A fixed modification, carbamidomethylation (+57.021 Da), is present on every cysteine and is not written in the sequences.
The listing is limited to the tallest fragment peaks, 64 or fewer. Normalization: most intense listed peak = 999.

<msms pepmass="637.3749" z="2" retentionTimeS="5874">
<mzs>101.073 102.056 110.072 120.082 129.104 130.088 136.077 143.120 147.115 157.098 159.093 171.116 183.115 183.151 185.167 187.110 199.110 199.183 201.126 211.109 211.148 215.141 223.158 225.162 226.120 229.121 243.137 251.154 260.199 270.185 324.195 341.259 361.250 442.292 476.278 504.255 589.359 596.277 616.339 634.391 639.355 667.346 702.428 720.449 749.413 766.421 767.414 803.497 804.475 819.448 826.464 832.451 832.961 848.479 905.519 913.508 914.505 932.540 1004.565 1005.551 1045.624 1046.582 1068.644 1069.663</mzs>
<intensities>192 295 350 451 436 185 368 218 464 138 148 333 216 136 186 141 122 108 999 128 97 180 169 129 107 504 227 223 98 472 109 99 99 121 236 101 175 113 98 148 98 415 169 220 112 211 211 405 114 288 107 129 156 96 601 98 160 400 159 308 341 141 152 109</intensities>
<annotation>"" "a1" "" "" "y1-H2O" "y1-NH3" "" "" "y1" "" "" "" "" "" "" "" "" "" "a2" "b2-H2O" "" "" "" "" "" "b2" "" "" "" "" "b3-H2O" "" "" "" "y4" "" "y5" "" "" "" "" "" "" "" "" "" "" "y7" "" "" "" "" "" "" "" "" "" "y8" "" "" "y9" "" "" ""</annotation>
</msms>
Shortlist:
* EVIETLLSLEK, probability 98%
Modified residues: none; Calculated mass: 1272.7177 Da; Error: +13.8 ppm; Matched intensity: 33%; Bond coverage: 6 of 10; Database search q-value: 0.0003; Source protein: 26S proteasome non-ATPase regulatory subunit 12 (PSMD12, O00232); Measured neutral mass: 1272.735 Da; Cleavage: one end was not made by the enzyme; Order taken from the database: E1-V2, T5-L6, S8-E10

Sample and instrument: Organism of origin: Homo sapiens. Sample details: strain: HK-2; material: cells; treatment: sodium oxalate. The digesting enzyme was trypsin. Precursors were fragmented using HCD; instrument: Q Exactive.